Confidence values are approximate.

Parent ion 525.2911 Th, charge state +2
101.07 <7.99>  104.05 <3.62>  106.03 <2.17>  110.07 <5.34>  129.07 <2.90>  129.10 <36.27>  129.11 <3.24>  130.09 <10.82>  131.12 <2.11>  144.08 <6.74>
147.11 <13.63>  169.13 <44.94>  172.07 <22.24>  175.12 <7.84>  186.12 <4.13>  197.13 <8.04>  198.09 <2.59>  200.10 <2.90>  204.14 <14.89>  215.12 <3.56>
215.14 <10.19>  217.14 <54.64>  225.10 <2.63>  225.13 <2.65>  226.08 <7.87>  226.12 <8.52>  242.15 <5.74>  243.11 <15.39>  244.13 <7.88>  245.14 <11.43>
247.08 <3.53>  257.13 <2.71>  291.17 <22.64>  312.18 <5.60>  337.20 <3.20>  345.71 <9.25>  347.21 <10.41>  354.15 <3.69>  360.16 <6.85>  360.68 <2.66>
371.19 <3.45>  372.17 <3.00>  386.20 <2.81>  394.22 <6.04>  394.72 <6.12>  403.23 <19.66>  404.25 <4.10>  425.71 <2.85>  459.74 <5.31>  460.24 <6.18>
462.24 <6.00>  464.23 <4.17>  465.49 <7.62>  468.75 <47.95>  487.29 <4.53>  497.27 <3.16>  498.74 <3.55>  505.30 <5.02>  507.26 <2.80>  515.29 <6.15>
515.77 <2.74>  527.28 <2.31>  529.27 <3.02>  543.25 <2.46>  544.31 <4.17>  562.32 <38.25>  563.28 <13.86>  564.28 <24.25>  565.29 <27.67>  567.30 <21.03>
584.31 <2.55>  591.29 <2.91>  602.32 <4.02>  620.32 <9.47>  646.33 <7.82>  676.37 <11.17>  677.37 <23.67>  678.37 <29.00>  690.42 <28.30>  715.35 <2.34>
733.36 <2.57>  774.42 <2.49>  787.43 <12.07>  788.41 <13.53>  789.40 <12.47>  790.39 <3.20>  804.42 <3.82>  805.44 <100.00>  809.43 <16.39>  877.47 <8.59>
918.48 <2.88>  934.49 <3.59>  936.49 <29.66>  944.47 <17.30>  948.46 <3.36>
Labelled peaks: y1 +K at 147.11, y2 +G at 204.14, y3 +S at 291.17, y4 +I at 404.25, y5 +T at 505.30, y6 +G at 562.32, y7 +K at 690.42, y7++ at 345.71, y8 +D at 805.44, y8++ at 403.23, y9 +M at 936.49, y9++ at 468.75, b2 +LM at 245.14, b3 +D at 360.16, b6 +KGT at 646.33, y1-H2O at 129.10, y1-NH3 at 130.09, y2-H2O at 186.12, y5-H2O at 487.29, y6-H2O at 544.31, y7-NH3++ at 337.20, y8-H2O at 787.43, y8-NH3 at 788.41, y8-H2O++ at 394.22, y8-NH3++ at 394.72, y9-H2O at 918.48, y9-H2O++ at 459.74, a2 at 217.14, TI-H2O internal at 197.13, TI internal at 215.14, DK internal at 244.13, MD internal at 247.08, immonium M at 104.05, y9-H2O++ M+1 at 460.24
Ranking:
1. LMDKGTISGK, 99%
Elemental formula: C44H80N12O15S
Error: +8.5 ppm
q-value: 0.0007
Protein: Aspartyl/glutamyl-tRNA(Asn/Gln) amidotransferase subunit B (gatB, A0A1M6ITQ7)
Protein positions: 381-390
Order not fixed by the main ion series: none

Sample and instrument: Species sampled: Desulfofundulus sp. TPOSR. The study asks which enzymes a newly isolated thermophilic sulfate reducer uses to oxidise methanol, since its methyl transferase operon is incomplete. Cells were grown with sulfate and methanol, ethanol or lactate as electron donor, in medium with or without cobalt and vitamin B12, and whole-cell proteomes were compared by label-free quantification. Conditions of this sample: strain: TPOSR (DSM 110707); genome: GCF_011393055.1; material: cells; treatment: methanol (20 mM) as electron donor; time: mid-exponential phase. enzyme=trypsin. Spectra were recorded on Orbitrap Exploris 480 using HCD fragmentation.